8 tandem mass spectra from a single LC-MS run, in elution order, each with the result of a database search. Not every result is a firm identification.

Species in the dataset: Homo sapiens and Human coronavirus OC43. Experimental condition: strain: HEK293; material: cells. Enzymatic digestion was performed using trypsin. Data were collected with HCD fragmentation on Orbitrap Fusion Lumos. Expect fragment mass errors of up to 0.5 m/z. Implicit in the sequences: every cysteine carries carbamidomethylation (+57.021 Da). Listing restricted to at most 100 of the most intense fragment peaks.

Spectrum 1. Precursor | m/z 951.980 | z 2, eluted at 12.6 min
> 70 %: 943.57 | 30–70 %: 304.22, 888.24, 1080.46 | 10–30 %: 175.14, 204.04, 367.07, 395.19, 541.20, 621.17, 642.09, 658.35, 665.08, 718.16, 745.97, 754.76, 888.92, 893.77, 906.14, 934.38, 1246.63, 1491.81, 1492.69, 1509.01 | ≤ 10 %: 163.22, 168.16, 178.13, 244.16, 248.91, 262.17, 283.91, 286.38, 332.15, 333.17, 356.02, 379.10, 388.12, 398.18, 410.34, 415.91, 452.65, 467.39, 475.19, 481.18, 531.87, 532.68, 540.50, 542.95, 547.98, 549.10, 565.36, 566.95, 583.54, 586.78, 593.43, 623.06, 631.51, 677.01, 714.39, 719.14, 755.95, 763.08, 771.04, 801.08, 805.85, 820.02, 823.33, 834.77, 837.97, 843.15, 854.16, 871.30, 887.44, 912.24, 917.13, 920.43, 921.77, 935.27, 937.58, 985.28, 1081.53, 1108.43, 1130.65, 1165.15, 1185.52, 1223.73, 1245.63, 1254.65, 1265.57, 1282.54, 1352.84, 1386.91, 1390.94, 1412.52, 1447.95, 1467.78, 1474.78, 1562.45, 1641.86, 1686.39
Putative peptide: SLGHPEPLSNGRPQGNSR
Match confidence: very strong, 99%
Explained intensity: 26%
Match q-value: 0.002
Measured neutral mass: 1901.945 Da
Peaks accounted for:
ion	m/z
a4+	367.07
y14++	754.76
b4+	395.19
b6+	621.17
y14-NH3+ isotope	1492.69
y12++	642.09
y14+	1509.01
y14-NH3+	1491.81
y1+	175.14
y14-H2O++	745.97
y6+	658.35
b7+	718.16
y15++	823.33
y16-H2O++	843.15
b5-NH3+	475.19
y12-NH3+	1265.57
y12+	1282.54
b16+	1641.86
y2-H2O+	244.16
b12+	1245.63
y2+	262.17
y11+	1185.52
y8+	871.30

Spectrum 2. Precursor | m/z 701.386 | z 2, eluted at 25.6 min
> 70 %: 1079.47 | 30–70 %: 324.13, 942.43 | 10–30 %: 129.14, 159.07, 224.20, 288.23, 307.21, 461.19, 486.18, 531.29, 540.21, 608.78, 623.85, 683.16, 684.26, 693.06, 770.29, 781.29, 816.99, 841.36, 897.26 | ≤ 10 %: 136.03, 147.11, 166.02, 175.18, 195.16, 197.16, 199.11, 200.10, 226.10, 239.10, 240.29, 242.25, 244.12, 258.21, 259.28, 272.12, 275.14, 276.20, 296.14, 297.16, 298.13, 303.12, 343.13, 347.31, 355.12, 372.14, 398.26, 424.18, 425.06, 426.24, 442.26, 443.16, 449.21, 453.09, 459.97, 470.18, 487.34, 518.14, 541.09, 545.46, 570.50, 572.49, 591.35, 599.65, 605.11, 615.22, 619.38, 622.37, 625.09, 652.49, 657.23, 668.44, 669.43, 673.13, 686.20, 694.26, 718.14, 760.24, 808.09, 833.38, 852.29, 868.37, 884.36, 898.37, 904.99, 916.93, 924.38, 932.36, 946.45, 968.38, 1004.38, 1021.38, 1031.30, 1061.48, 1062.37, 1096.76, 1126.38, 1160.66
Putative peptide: KIEVVM[Oxidation]AEPLEK
Match confidence: strong, 90%
Explained intensity: 14%
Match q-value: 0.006
Measured neutral mass: 1400.757 Da
Peaks accounted for:
ion	m/z
y1-H2O+	129.14
y4+	486.18
b2-H2O+	224.20
b7-NH3+	770.29
y6-NH3+	669.43
y1+	147.11
y2-H2O+	258.21
y10+	1160.66
y7+	833.38
y6-H2O+	668.44
a4+	442.26
y2+	276.20
y5+	615.22
y4+ isotope	487.34
b4+	470.18
b2+	242.25

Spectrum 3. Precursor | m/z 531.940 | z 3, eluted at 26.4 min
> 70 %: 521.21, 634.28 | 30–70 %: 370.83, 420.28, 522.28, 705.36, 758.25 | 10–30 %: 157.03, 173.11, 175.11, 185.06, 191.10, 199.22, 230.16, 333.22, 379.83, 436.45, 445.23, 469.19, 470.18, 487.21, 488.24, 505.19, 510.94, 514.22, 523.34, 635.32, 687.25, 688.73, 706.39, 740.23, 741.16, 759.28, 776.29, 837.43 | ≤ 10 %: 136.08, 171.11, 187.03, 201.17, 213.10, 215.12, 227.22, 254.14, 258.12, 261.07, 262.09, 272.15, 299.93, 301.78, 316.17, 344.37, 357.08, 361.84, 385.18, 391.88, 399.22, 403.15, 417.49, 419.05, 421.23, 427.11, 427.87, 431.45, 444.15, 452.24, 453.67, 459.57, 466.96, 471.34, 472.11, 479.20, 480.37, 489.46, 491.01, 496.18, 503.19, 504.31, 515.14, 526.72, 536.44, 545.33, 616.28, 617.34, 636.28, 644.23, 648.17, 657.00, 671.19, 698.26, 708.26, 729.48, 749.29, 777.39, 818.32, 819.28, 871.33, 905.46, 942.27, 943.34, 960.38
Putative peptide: QTSSTPSSLALTSASR
Match confidence: very strong, 99%
Explained intensity: 51%
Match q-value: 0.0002
Measured neutral mass: 1592.798 Da
Peaks accounted for:
ion	m/z
y5+	521.21
y6+	634.28
y7+	705.36
y4+	420.28
b8-H2O+	758.25
y5+ isotope	522.28
y6+ isotope	635.32
b5+	505.19
b8-H2O++	379.83
b8+	776.29
b5-H2O+	487.21
y7+ isotope	706.39
b9++	445.23
y1-H2O+	157.03
y3+	333.22
b8-H2O+ isotope	759.28
y1+	175.11
b2+	230.16
y6-H2O+	616.28
y11++	545.33
y11-H2O++	536.44
b10+	960.38
y4+ isotope	421.23
y4-NH3+	403.15
y2+	262.09
y9+	905.46
y3-NH3+	316.17
y5-H2O+	503.19
b8+ isotope	777.39

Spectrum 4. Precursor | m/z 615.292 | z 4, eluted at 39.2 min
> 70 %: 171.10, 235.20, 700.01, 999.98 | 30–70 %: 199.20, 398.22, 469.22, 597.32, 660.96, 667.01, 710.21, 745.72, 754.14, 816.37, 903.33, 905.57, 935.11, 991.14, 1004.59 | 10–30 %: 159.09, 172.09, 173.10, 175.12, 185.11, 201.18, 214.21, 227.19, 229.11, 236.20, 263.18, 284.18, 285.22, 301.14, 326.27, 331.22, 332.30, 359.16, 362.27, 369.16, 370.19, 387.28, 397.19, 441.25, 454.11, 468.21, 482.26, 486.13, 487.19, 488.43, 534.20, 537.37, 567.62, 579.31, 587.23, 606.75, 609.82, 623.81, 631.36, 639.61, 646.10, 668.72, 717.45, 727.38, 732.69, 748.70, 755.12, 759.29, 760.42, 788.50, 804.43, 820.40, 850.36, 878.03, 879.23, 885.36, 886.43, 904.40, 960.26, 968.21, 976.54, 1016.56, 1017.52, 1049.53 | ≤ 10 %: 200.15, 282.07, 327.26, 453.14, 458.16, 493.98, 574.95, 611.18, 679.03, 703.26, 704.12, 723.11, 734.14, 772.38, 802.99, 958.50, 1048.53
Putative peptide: VVYVENDIQHLQDM[Oxidation]SHFPDR
Match confidence: very strong, 99%
Explained intensity: 23%
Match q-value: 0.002
Measured neutral mass: 2457.139 Da
Peaks accounted for:
ion	m/z
y11++ or y17+++	700.01
a2+	171.10
b2+	199.20
y16+++	667.01
y15++	935.11
y18+++	754.14
y7+	905.57
y3+	387.28
y1+	175.12
y13++	820.40
y4+	534.20
y10++	631.36
y14++	878.03
b3+	362.27

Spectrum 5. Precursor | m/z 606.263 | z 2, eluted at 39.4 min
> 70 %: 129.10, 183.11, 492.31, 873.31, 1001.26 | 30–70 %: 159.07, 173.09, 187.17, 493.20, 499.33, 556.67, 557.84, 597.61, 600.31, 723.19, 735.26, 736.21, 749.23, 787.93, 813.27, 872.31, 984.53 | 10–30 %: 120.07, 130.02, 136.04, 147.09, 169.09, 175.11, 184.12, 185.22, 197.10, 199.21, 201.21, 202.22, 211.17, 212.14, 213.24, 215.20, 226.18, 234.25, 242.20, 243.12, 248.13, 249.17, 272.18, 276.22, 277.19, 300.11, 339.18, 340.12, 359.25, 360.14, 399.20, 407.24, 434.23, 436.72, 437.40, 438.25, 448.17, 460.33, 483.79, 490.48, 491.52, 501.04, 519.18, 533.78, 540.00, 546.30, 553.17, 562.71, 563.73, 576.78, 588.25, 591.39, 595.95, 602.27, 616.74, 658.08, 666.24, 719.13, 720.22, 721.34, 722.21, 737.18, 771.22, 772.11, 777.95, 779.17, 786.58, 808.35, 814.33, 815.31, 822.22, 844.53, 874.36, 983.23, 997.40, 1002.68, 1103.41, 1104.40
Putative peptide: [Acetyl]-AADVFM[Oxidation]CSPR
Match confidence: strong, 90%
Explained intensity: 12%
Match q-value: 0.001
Measured neutral mass: 1210.511 Da
Peaks accounted for:
ion	m/z
y6+	813.27
parent-H2O++	597.61
imm(F)	120.07
b3+	300.11
y1+	175.11
y5+	666.24
y2+ or a3+	272.18
y4+	519.18
y3+	359.25
b4+	399.20
b5+	546.30
y6+ isotope	814.33

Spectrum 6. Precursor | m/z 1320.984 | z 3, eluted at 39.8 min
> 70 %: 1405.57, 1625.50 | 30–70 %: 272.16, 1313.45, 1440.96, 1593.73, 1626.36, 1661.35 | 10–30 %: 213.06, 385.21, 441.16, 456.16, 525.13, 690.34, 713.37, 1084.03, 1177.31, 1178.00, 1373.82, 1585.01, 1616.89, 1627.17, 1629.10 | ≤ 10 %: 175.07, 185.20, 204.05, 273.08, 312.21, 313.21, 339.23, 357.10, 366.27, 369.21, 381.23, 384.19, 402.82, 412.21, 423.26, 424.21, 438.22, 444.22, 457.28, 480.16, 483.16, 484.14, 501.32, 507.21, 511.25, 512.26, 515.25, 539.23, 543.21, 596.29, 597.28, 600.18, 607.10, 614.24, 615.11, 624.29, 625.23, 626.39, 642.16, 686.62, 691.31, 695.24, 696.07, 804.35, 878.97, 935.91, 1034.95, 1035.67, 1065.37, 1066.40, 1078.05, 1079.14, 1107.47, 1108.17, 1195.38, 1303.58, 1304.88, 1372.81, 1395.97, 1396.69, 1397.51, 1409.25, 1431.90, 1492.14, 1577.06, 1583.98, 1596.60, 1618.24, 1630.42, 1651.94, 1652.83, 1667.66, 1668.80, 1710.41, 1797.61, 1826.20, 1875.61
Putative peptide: IVVGSSVAPGNTAPSPSSPTSPTSDATTSLEM[Oxidation]NNPHAIPR
Match confidence: strong, 90%
Explained intensity: 20%
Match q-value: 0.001
Measured neutral mass: 3959.930 Da
Peaks accounted for:
ion	m/z
y2+	272.16
y3+	385.21
y6+	690.34
y22++	1177.31
b8+	713.37
y4+ or b5+	456.16
b2+	213.06
b7-H2O+	624.29
a2+ or b4++	185.20
a7+	614.24
y20++	1078.05
b6+	543.21
y6+ isotope	691.31
y9+	1065.37
y25-H2O++	1303.58
b4+	369.21
a6+	515.25
y1+	175.07
y7++	402.82
b3+	312.21
y7+	804.35

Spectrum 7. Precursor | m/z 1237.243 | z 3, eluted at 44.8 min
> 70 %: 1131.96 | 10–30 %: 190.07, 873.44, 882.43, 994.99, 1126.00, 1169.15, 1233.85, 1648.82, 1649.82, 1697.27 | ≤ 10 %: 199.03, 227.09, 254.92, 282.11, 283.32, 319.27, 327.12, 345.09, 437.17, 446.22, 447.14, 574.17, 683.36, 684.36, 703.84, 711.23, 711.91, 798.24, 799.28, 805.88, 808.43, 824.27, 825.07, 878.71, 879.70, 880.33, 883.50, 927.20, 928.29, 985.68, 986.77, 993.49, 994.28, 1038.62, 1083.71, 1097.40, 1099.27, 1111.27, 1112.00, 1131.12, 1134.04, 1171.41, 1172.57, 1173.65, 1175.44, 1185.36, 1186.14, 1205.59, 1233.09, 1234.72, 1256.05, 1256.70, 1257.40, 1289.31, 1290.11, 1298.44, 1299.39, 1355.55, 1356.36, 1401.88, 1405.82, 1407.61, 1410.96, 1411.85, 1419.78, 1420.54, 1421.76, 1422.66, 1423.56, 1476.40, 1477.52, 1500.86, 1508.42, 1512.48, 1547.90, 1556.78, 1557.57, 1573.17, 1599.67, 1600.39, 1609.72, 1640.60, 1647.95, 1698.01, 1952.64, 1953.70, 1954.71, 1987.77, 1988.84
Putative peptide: [Acetyl]-M[Oxidation]EPPSCIQDEPFPHPLEPEPGVSAQPGPGKPSDK
Match confidence: strong, 90%
Explained intensity: 20%
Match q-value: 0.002
Measured neutral mass: 3708.707 Da
Peaks accounted for:
ion	m/z
b1+	190.07
y9+	882.43
b7+	873.44
y9+ isotope	883.50
y17+ or y31++	1647.95
y26++	1355.55
y4+	446.22
b2+	319.27
y22++	1111.27
y20++	994.28
y24++	1233.09
y15+ isotope	1422.66
y15+	1421.76
y4+ isotope	447.14

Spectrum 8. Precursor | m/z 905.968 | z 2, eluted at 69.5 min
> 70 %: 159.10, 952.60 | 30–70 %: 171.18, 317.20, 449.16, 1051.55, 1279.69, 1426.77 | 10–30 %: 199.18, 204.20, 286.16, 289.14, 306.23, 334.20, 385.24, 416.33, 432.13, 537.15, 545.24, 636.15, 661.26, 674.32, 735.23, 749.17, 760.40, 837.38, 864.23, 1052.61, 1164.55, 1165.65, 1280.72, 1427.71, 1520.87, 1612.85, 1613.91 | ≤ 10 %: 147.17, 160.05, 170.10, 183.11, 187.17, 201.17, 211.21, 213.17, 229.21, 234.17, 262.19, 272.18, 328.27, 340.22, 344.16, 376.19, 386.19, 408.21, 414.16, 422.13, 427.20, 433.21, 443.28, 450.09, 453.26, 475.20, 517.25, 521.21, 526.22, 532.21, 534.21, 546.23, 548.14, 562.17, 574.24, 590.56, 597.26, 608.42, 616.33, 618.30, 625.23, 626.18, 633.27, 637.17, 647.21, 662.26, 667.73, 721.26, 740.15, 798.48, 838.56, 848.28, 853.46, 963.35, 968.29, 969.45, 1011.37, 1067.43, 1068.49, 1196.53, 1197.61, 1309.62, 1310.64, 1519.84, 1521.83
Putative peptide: ERVDFPDGGYSLKLSK
Match confidence: weak, 60%
Measured neutral mass: 1809.921 Da
Peaks accounted for:
ion	m/z
y9+	952.60
y13+	1426.77
y11+	1164.55
b3+	385.24
y13+ isotope	1427.71
b2+	286.16
y11+ isotope	1165.65
y4+	475.20
b5+	647.21
b3+ isotope	386.19
y1+	147.17
y2+	234.17